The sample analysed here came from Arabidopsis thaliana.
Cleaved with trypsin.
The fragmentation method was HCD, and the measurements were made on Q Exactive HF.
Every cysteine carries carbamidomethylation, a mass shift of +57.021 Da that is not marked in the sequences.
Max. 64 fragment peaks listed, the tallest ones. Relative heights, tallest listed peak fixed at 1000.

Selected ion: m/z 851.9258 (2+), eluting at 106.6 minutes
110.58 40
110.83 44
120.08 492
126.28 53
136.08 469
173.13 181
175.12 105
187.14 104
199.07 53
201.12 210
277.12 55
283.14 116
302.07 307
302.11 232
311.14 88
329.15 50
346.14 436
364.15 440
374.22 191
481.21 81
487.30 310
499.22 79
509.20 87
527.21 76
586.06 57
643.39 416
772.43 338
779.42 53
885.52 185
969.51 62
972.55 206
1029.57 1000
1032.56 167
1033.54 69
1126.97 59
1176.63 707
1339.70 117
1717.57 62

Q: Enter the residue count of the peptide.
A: 15 amino acid residues.

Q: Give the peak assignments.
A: y10 (1029.57), y11 (1176.63), imm(F) (120.08), imm(Y) (136.08), b3 (364.15), b3-H2O (346.14), y6 (643.39), y7 (772.43), y4 (487.30), int SL (201.12), y9 (972.55), y3 (374.22), y8 (885.52), int SL-CO (173.13), y12 (1339.70), int FY-CO (283.14), y1 (175.12), int FY (311.14), b4-H2O (509.20), a4 (499.22), b4 (527.21), b2-H2O (199.07)

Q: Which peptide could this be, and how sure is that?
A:
1. ESFYFGSLEGVLAQR - very strong, 99%

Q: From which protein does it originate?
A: Fe2OG dioxygenase domain-containing protein (AXX17_At4g19750, A0A178UVX1), residues 95 to 109; number of other genes with the same peptide: 3.

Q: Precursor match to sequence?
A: The mass error is +0.5 ppm, as the calculated m/z is 851.9254.